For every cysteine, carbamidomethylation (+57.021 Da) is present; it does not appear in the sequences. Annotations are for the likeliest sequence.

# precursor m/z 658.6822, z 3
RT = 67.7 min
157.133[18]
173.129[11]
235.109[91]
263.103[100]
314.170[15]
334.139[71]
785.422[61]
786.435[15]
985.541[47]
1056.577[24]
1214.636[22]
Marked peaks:
  235.109 a2
  263.103 b2
  314.170 internal-ALE
  334.139 b3
  785.422 y7
  985.541 y9
  1056.577 y10
  1214.636 y12
Top hit: DFALEALSAASITATHLSR - 0.90
Elemental formula: C86H140N24O29
Monoisotopic mass: 1973.0218 Da
Error: +1.5 ppm
Explained intensity: 91%
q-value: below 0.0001
Protein: Argininosuccinate lyase (argH, Q9A683)
Organism: Caulobacter vibrioides
Residues whose order the peaks leave open: D1-F2, L4-L7, S8-A9, S11-I12, T13-R19

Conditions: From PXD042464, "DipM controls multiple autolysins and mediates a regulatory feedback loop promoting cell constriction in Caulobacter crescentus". Sample species: Caulobacter vibrioides. The sample: strain: NA1000 derivative; material: cells; extract: anti-FLAG co-immunoprecipitation after formaldehyde crosslinking. The proteins underwent trypsin digestion. Instrument = Q Exactive Plus; fragmentation = HCD.